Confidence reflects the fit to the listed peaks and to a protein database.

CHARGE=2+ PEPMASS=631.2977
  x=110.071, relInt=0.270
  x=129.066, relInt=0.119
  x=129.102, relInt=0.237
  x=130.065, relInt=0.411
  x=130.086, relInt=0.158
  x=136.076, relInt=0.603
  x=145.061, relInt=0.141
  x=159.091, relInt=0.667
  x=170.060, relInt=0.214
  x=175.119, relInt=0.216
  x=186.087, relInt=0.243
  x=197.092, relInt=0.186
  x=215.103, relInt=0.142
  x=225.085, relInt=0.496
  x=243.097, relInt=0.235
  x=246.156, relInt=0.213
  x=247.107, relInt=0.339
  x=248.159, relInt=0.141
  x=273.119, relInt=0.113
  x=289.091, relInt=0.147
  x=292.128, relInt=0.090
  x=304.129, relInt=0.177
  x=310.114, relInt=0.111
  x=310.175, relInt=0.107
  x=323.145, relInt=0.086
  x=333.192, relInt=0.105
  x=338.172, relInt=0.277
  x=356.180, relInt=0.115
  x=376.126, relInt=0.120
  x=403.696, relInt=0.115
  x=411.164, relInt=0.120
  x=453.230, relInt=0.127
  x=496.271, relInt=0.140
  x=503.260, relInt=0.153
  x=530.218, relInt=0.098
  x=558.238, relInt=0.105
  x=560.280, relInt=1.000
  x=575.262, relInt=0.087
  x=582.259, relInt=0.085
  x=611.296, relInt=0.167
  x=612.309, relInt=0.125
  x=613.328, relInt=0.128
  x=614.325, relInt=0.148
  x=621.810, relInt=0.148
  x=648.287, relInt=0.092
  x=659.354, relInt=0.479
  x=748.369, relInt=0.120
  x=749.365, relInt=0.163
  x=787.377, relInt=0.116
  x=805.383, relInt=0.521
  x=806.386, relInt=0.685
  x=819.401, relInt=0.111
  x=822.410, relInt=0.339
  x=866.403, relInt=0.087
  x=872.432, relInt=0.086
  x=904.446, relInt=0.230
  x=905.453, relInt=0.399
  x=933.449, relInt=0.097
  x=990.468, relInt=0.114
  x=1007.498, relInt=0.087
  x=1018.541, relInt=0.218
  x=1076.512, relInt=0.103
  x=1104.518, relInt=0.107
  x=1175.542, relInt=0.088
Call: no peptide assigned
Neutral mass: 1260.581 Da

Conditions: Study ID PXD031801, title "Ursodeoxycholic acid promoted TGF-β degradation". The sample was prepared from Mus musculus. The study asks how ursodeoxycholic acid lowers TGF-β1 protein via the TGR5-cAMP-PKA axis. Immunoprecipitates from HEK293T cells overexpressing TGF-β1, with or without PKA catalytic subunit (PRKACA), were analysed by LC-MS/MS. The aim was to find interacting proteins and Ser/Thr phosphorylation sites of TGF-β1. The sample: strain: HEK293T; material: immunoprecipitate from cells. The enzyme used for digestion was trypsin. Fragmentation by HCD; spectra measured on Orbitrap Fusion Lumos.